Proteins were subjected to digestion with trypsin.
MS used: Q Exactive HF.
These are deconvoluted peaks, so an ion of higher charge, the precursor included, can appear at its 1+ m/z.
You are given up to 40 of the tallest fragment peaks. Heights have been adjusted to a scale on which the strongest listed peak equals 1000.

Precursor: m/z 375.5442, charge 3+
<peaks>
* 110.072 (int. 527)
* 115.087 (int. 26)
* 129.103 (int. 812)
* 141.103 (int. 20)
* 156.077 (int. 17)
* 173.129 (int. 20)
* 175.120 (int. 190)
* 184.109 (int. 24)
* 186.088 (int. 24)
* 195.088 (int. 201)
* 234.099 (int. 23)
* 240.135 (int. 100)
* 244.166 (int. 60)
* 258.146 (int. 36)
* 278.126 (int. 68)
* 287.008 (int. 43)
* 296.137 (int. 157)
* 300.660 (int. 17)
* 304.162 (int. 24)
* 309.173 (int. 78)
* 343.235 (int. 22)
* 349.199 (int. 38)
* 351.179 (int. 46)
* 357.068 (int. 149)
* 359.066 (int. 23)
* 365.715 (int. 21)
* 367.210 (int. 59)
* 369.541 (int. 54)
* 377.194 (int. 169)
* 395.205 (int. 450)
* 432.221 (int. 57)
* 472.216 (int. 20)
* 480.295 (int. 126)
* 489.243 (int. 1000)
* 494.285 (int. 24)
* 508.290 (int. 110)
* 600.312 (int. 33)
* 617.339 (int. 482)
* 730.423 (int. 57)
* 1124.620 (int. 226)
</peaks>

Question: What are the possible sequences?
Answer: HGTVIKGQER
Confidence: confident

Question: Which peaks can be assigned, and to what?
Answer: 110.07: H immonium, 175.12: y1, 186.09: int GQ, 195.09: b2, 240.14: int GTV-H2O, 258.15: int GTV, 278.13: b3-H2O, 296.14: b3, 300.66: y5-NH3(2+), 304.16: y2, 309.17: y5(2+), 365.72: y6(2+), 367.21: a4, 369.54: parent-H2O(3+), 377.19: b4-H2O, 395.21: b4, 432.22: y3, 472.22: y4-NH3, 480.30: a5, 489.24: y4, 494.29: y9(2+), 508.29: b5, 600.31: y5-NH3, 617.34: y5, 730.42: y6, 1124.62: parent

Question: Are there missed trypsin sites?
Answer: The count is 1, after K6.